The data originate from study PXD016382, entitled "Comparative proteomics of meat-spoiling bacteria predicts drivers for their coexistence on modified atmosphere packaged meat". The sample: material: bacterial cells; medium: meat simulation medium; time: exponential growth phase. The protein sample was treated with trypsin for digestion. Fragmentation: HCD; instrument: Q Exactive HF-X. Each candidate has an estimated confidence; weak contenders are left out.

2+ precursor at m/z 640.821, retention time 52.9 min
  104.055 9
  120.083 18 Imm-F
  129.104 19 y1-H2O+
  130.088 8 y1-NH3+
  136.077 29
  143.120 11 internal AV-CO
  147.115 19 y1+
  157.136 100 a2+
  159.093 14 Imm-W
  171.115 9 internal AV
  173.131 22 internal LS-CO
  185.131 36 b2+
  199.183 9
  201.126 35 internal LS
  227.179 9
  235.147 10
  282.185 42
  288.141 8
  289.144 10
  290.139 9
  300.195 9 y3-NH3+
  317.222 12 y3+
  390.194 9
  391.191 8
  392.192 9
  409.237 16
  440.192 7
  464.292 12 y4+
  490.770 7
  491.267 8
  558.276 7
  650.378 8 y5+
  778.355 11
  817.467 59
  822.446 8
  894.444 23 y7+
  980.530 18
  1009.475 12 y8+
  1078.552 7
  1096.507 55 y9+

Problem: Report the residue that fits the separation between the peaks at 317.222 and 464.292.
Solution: gap=147.070; residue=phenylalanine (F); residue mass=147.068

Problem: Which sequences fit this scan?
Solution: ALSDDEWFAVK
Chance of being right: 99%

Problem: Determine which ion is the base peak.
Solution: The peak at m/z 157.136 belongs to a2+, i.e. the first 2 residues (AL), charge 1+, minus CO.